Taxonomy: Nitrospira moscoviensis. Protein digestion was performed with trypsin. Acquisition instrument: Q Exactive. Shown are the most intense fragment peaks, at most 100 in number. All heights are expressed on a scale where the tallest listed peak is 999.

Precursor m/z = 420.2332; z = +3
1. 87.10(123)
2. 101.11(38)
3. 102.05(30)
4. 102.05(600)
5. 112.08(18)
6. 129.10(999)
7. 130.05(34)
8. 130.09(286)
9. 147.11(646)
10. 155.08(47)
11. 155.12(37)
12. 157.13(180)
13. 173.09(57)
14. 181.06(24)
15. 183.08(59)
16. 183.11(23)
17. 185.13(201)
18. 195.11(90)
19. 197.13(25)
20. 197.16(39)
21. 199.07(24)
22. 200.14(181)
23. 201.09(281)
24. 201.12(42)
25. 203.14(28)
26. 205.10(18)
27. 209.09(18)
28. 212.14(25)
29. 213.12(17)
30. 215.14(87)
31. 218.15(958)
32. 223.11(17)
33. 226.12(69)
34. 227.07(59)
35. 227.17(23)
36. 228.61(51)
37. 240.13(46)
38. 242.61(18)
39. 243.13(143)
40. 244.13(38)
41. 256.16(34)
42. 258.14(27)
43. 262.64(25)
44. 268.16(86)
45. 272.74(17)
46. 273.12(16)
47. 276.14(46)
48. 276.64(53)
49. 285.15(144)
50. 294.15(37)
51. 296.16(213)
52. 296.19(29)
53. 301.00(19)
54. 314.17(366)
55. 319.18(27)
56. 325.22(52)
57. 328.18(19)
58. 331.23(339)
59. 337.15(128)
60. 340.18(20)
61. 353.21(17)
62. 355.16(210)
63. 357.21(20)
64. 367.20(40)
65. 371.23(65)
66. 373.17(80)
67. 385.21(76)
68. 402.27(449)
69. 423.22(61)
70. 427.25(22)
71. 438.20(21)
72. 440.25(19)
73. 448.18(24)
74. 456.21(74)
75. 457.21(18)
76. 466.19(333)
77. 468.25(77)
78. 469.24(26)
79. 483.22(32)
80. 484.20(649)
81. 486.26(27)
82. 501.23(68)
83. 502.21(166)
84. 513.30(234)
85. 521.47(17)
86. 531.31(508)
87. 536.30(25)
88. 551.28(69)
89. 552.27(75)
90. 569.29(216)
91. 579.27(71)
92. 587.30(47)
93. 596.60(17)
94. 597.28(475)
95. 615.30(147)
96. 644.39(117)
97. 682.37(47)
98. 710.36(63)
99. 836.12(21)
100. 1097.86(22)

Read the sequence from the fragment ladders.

The 3+ precursor at m/z 420.2332 corresponds to a neutral mass of 1257.678 Da.

With water plus a proton (19.018) as the starting point, the y ladder from the C-terminus reads:
y1 147.11: +128.09 = K
y2 218.15: +71.04 = A
y3 331.23: +113.08 = L/I
y4 402.27: +71.04 = A
y5 531.31: +129.04 = E
y6 644.39: +113.08 = L/I
From the last y ion up to MH+: 614.30 = a gap, not read here

b ladder from the N-terminus, baseline proton = 1.007:
b 373.17: +372.16 = a gap consistent with W + W
b 502.21: +129.04 = E
b 615.30: +113.09 = L/I

So far the sequence reads [gap 372.16]ELLEALAK, with masses in place of the unread parts. Read L as L or I.

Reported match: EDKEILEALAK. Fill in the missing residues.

- EDK: calculated 372.164, observed 372.16
Calculated mass 1257.682 Da; observed 1257.678 Da.

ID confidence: 98%
Explained peaks:
101.11 → imm. K
102.05 → a1
129.10 → y1-H2O
130.09 → y1-NH3
147.11 → y1
157.13 → int. AL-CO
173.09 → int. EA-CO
183.08 → int. EA-H2O
185.13 → int. AL
200.14 → y2-H2O
201.09 → int. EA
201.12 → y2-NH3
215.14 → int. EI-CO
218.15 → y2
227.07 → b2-H2O
227.17 → int. IL
240.13 → int. KE-H2O
242.61 → b4-H2O++
243.13 → int. EI
256.16 → int. ALA
258.14 → int. KE
296.16 → int. LEA-H2O
314.17 → int. LEA
331.23 → y3
353.21 → int. KEI-H2O
355.16 → b3-H2O
371.23 → int. KEI
373.17 → b3
385.21 → int. EALA
402.27 → y4
427.25 → int. ILEA
484.20 → b4-H2O
486.26 → int. DKEI
502.21 → b4
513.30 → y5-H2O
531.31 → y5
587.30 → a5
597.28 → b5-H2O
615.30 → b5
644.39 → y6
710.36 → b6-H2O